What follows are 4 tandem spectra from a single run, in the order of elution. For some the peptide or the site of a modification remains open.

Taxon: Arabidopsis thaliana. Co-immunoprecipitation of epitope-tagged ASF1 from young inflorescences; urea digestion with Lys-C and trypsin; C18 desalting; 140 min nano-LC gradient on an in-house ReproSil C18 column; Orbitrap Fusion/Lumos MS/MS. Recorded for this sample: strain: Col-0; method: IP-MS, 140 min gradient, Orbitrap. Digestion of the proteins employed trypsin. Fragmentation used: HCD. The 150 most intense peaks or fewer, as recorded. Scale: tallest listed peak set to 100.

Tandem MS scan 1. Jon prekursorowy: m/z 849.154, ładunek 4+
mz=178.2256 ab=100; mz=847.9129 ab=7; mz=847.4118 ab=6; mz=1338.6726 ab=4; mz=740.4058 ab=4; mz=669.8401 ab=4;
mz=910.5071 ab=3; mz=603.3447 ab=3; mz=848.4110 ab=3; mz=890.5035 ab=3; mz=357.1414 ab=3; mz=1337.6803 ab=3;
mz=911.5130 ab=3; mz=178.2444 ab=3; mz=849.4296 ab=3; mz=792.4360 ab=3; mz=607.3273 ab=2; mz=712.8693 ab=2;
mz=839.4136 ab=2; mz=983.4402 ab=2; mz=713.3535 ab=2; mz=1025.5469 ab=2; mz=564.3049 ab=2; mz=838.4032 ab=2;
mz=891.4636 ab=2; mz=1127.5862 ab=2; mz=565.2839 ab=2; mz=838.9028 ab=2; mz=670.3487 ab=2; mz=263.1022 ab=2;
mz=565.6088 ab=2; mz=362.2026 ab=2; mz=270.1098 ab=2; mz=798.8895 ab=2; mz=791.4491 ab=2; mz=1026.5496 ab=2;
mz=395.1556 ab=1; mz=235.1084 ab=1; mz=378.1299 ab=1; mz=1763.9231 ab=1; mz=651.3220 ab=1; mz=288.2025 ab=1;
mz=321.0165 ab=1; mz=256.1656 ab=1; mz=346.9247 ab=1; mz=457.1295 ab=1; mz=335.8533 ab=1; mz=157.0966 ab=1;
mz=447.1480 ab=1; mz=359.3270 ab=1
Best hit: FDDC[Carbamidomethyl]VGVVVHDIAVSSPGDSPNTDGIHLQNTK
Match confidence: 90%
Peaks accounted for: 362.2026 y3; 603.3447 y5; 740.4058 y6; 910.5071 y8; 1025.5469 y9; 1337.6803 y12; 712.8693 y13²⁺; 798.8895 y15²⁺; 847.4118 y16²⁺; 565.2839 y16³⁺; 263.1022 b2; 378.1299 b3; 838.4032 y16-H2O²⁺; 235.1084 a2; 838.9028 y16-H2O²⁺ 13C; 847.9129 y16²⁺ 13C; 848.4110 y16²⁺ 13C2; 911.5130 y8 13C; 1026.5496 y9 13C; 1338.6726 y12 13C

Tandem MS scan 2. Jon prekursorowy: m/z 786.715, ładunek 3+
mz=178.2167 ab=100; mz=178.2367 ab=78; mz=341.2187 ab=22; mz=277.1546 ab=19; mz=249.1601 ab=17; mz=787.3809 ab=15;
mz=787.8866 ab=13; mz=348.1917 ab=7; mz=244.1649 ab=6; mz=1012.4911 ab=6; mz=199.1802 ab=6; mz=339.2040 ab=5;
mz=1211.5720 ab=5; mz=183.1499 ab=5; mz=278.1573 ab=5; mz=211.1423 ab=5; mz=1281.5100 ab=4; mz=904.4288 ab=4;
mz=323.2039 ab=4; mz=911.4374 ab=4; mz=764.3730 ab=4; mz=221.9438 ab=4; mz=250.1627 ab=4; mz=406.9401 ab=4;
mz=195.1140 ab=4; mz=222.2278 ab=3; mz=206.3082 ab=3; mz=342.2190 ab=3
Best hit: no confident match

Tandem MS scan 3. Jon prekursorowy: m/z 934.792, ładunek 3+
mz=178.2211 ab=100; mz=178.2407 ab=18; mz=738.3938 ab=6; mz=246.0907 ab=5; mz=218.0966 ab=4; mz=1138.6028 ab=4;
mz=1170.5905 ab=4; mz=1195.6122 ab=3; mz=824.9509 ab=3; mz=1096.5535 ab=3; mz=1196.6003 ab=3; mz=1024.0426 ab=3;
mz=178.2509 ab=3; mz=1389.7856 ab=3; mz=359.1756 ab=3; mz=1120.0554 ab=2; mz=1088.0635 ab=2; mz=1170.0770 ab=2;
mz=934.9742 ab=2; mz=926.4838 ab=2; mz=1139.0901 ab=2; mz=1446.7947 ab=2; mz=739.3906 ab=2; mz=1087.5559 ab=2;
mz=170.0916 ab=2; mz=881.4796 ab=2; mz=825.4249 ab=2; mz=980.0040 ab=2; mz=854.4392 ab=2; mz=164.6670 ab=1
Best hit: no reliable match

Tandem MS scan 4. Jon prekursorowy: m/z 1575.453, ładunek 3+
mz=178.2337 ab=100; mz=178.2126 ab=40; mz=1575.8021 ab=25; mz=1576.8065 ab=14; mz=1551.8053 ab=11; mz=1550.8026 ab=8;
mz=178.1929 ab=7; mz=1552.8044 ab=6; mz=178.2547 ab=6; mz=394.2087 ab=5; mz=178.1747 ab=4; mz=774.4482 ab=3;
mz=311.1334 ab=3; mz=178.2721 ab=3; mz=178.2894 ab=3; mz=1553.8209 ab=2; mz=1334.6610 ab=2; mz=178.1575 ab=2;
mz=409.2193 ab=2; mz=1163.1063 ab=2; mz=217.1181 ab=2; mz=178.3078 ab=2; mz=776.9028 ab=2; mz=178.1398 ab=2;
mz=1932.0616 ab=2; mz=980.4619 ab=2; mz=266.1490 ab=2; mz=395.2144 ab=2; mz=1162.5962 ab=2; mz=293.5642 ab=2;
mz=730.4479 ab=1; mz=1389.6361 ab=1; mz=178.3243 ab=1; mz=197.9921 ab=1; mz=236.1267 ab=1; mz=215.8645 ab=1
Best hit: unknown